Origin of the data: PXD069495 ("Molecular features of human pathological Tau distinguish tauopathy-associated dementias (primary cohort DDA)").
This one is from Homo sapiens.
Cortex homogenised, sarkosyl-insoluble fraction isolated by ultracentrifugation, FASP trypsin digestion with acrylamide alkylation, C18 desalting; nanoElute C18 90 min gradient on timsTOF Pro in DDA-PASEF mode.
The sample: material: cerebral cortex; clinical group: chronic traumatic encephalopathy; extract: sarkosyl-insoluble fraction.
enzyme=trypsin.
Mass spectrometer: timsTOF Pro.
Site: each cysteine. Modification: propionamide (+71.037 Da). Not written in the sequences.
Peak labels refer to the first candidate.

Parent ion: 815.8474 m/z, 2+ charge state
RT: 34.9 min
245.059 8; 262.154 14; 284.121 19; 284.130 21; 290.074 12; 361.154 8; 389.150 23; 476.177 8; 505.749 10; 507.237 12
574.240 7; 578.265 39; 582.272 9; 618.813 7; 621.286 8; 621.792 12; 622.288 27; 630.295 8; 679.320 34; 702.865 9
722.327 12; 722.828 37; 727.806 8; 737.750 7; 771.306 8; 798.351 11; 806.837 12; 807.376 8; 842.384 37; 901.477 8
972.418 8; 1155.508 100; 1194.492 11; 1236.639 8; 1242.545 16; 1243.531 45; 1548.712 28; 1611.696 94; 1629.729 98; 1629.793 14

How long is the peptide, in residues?
14 residues in total.

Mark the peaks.
* 262.154 = y2 +SR
* 507.237 = y4 +AC
* 578.265 = y5 +A
* 679.320 = y6 +T
* 842.384 = y7 +Y
* 1155.508 = y10 +PSE
* 1242.545 = y11 +S
* 389.150 = b3 +DCV
* 476.177 = b4 +S
* 771.306 = b7-H2O
* 361.154 = a3
* 806.837 = prec-H2O^2

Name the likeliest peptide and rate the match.
DCVSPSEYTAACSR, 99%

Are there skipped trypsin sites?
Missed cleavages: none.

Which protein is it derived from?
Vacuolar protein sorting-associated protein 28 homolog (VPS28, Q9UK41), residues 59 to 72.

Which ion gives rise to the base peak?
The ion y10 gives the peak at m/z 1155.508; it corresponds to the last 10 residues (PSEYTAACSR), charge 1+.

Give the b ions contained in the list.
b3 and b4.